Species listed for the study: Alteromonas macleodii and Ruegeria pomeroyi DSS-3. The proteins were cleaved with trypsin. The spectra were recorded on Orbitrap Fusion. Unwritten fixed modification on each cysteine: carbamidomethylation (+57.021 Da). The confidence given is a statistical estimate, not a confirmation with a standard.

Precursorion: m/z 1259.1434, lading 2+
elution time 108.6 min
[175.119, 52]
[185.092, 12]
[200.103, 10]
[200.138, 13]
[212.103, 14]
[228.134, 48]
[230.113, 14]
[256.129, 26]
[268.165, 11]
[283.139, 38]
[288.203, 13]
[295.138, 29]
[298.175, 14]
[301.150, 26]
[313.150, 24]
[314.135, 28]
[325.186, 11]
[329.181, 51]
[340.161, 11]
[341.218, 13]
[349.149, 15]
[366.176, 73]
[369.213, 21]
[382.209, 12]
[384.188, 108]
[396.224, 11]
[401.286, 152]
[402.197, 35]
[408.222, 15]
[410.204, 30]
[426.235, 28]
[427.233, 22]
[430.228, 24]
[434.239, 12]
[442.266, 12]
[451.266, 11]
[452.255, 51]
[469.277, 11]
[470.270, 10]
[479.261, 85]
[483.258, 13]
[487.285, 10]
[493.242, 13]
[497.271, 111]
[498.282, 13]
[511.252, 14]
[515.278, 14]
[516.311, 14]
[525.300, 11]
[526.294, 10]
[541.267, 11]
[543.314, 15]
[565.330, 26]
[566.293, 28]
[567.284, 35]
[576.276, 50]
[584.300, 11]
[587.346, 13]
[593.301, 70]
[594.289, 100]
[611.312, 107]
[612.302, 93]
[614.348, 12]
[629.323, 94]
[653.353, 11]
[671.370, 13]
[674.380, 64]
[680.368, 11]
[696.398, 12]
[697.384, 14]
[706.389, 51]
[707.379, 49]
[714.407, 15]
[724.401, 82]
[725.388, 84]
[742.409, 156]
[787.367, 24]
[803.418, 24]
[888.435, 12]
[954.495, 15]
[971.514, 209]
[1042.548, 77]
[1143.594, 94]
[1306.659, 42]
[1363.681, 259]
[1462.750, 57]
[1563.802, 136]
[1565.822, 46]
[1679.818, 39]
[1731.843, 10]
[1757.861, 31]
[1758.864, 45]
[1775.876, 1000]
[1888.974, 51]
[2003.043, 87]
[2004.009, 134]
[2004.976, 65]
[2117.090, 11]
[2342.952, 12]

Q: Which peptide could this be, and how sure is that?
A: AGATTINIPDTVGYTAPAESADLIR
Probability correct: 99%

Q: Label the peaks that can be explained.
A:
175.119 → y(1)
200.103 → b(3)
200.138 → internal IN-CO
212.103 → internal GAT-H2O
228.134 → internal IN
230.113 → internal GAT
283.139 → b(4)-H2O
288.203 → y(2)
301.150 → b(4)
314.135 → internal PDT
325.186 → internal NIP
329.181 → internal TIN
341.218 → internal INI
384.188 → b(5)-H2O
401.286 → y(3)
402.197 → b(5)
430.228 → internal TTIN
442.266 → internal TINI
487.285 → a(6)
497.271 → b(6)-H2O
515.278 → b(6)
516.311 → y(4)
587.346 → y(5)
611.312 → b(7)-H2O
612.302 → b(7)-NH3
629.323 → b(7)
674.380 → y(6)
714.407 → a(8)
724.401 → b(8)-H2O
725.388 → b(8)-NH3
742.409 → b(8)
803.418 → y(7)
888.435 → y(17) 2+
954.495 → b(10)
971.514 → y(9)
1042.548 → y(10)
1143.594 → y(11)
1306.659 → y(12)
1363.681 → y(13)
1462.750 → y(14)
1563.802 → y(15)
1757.861 → y(17)-H2O
1758.864 → y(17)-NH3
1775.876 → y(17)
1888.974 → y(18)

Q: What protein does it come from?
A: 2-isopropylmalate synthase (leuA, Q5LWC0, Ruegeria pomeroyi), residues 165 to 189.

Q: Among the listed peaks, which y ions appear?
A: y1, y2, y3, y4, y5, y6, y7, y9, y10, y11, y12, y13, y14, y15, y17 and y18.

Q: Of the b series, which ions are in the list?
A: b3, b4, b5, b6, b7, b8 and b10.